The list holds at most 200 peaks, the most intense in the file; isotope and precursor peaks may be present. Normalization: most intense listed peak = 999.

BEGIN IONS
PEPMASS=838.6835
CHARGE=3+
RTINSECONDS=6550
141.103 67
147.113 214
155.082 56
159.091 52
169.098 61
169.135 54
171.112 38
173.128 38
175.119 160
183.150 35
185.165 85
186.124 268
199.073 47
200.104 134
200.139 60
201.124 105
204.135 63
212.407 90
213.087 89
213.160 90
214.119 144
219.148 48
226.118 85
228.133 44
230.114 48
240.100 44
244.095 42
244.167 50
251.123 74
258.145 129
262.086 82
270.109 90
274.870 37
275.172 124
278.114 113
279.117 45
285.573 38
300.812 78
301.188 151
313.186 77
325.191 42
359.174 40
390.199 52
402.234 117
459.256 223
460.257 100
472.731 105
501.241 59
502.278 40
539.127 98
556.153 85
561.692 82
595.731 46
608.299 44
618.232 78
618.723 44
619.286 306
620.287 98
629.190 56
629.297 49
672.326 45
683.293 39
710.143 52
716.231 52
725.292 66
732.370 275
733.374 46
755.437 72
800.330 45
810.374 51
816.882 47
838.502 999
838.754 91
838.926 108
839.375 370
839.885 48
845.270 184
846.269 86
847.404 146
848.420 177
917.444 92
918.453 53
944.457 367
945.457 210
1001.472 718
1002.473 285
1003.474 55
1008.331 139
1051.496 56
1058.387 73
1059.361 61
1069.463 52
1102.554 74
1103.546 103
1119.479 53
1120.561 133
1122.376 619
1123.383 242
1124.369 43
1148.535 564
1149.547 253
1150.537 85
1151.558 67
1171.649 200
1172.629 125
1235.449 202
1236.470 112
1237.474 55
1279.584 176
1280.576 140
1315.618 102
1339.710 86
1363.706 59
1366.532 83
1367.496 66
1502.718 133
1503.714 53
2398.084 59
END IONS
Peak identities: 147.113 -> y1 | 402.234 -> y4 | 459.256 -> y5 | 619.286 -> y6 | 732.370 -> y7 | 847.404 -> y8 | 944.457 -> y9 | 472.731 -> y9(2+) | 1001.472 -> y10 | 501.241 -> y10(2+) | 1148.535 -> y11 | 1279.584 -> y12 | 629.190 -> b5 | 716.231 -> b6 | 845.270 -> b7 | 1008.331 -> b8 | 1122.376 -> b9 | 561.692 -> b9(2+) | 1235.449 -> b10 | 618.232 -> b10(2+) | 199.073 -> b2-CH4SO | 1058.387 -> b9-CH4SO | 155.082 -> internal GP | 200.139 -> internal NI-CO | 213.087 -> internal PD | 228.133 -> internal NI | 251.123 -> internal MF-CO | 270.109 -> internal GPD | 278.114 -> internal YN | 279.117 -> internal MF | 359.174 -> internal NIM | 460.257 -> y5 M+1 | 620.287 -> y6 M+1 | 733.374 -> y7 M+1 | 846.269 -> b7 M+1 | 945.457 -> y9 M+1 | 1002.473 -> y10 M+1 | 1003.474 -> y10 M+2 | 1123.383 -> b9 M+1 | 1149.547 -> y11 M+1 | 1280.576 -> y12 M+1
Sequence: DM[Oxidation]H[Carbamidomethyl]GDSEYNIMFGPDIC[Carbamidomethyl]GPGTK
Confidence: 0.65
Could also be: none
Neutral mass: 2513.029 Da

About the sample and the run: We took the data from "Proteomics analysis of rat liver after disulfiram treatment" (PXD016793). In terms of species, the sample is from Rattus norvegicus. Conditions of this sample: strain: Sprague-Dawley; material: liver; treatment: none (standard diet alone); dose: 0 mg/kg body weight; medium: standard diet; time: 12 weeks. Digestion: trypsin. The fragmentation method was HCD, and the measurements were made on Q Exactive.